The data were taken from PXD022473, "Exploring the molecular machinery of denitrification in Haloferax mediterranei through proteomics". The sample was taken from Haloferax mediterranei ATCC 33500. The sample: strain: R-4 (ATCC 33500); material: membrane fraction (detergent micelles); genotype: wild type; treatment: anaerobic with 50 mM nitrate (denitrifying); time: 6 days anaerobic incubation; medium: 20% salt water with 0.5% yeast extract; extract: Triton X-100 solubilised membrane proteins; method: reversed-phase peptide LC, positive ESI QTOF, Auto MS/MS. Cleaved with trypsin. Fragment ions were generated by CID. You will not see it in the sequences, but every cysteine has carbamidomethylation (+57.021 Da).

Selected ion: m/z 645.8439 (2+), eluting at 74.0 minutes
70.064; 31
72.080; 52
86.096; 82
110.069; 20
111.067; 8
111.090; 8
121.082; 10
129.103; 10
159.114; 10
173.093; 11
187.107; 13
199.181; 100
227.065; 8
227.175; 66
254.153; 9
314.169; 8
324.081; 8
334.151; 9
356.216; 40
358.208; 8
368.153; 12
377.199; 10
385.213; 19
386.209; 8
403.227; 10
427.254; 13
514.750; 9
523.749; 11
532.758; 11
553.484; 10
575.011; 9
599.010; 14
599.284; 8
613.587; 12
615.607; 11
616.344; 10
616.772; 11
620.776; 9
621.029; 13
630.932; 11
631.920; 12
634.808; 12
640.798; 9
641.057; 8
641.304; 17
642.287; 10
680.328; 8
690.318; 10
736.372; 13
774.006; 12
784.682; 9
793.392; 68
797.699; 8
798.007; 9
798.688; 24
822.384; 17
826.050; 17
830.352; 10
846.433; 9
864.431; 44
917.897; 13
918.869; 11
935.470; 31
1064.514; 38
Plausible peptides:
  LLEAAGGWFGAAK	probable
Molecular formula: C61H91N15O16
Calculated monoisotopic mass: 1289.6768 Da
Mass error: -2.8 ppm
Intensity explained: 47%
Cleavages seen: 5 of 12
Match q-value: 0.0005
Measured neutral mass: 1289.673 Da
Marked peaks:
* 199.181 = a2
* 86.096 = immonium L/I
* 793.392 = y8
* 227.175 = b2
* 864.431 = y9
* 356.216 = b3
* 1064.514 = y11
* 935.470 = y10
* 736.372 = y7
* 427.254 = b4
* 532.758 = y11(2+)
* 523.749 = y11-H2O(2+)
* 129.103 = y1-H2O
* 334.151 = internal-WF
* 314.169 = internal-LEA